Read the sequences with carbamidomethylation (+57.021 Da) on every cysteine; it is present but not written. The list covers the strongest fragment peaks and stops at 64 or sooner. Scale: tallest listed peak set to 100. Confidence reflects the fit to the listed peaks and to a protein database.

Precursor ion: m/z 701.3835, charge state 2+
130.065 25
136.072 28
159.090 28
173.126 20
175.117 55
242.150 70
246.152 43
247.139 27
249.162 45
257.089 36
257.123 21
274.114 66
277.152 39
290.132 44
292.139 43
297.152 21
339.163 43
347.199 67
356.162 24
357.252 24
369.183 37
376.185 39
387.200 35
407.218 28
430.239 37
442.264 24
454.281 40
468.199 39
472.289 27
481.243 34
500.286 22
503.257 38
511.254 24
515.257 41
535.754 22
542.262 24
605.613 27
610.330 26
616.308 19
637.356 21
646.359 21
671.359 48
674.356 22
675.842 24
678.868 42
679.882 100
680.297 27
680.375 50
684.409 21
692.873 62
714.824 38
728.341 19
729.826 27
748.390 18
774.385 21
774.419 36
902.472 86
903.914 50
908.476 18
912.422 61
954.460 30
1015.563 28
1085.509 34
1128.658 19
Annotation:
imm. W: 159.090
y1: 175.117
b2: 274.114
b3-H2O: 369.183
b3: 387.200
b4: 515.257
b5-H2O: 610.330
parent-NH3(2+): 692.873
y7: 774.419
y9: 1015.563
y10: 1128.658
Peptide: SWLQIGIVSWGR, 90%
PTMs: none
Monoisotopic mass: 1400.7565 Da
Intensity explained: 19%
Bonds covered: 5 of 11
Protein's organism: Homo sapiens
Observed mass: 1400.752 Da

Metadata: The specimen is from Homo sapiens. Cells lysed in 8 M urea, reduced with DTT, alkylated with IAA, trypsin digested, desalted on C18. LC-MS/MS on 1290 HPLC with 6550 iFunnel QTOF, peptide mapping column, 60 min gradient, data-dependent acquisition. Experimental condition: strain: HepaRG; material: differentiated HepaRG cells; genotype: vector control. Proteins were digested with trypsin. The instrument in this experiment was 6550 iFunnel Q-TOF LC/MS.